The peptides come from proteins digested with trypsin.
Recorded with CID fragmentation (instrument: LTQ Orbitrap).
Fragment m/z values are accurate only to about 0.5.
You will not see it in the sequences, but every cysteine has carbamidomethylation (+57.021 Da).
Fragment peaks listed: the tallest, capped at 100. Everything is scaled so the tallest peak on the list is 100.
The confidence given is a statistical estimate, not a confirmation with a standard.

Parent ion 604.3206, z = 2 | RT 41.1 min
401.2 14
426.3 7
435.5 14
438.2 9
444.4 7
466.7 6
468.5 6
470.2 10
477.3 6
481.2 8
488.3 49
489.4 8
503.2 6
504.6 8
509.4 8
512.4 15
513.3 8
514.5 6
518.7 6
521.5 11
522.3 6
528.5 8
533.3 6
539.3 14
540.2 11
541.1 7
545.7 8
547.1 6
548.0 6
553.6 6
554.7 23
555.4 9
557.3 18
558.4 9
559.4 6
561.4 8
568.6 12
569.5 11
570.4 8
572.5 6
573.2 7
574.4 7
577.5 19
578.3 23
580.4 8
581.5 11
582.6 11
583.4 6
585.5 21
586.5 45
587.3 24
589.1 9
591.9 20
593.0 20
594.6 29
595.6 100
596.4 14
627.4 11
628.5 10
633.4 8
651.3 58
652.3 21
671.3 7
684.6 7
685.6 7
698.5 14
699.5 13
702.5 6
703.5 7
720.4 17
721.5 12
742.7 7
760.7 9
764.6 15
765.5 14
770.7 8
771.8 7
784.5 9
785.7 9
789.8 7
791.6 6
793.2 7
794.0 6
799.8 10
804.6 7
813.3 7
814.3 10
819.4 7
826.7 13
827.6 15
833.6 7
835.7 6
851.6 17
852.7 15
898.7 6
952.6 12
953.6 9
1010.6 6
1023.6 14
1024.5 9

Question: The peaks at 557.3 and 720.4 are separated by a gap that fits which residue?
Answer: Taking the difference yields 163.1, in agreement with tyrosine (Y), residue mass 163.1.

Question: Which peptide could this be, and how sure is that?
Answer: IAATSLYSPER (0.99)

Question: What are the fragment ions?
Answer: 401.2 is y3, 488.3 is y4, 651.3 is y5, 764.6 is y6, 851.6 is y7, 952.6 is y8, 1023.6 is y9, 444.4 is b5, 557.3 is b6, 720.4 is b7, 702.5 is b7-18, 595.6 is p-18^2, 489.4 is y4 13C, 652.3 is y5 13C, 953.6 is y8 13C, 1024.5 is y9 13C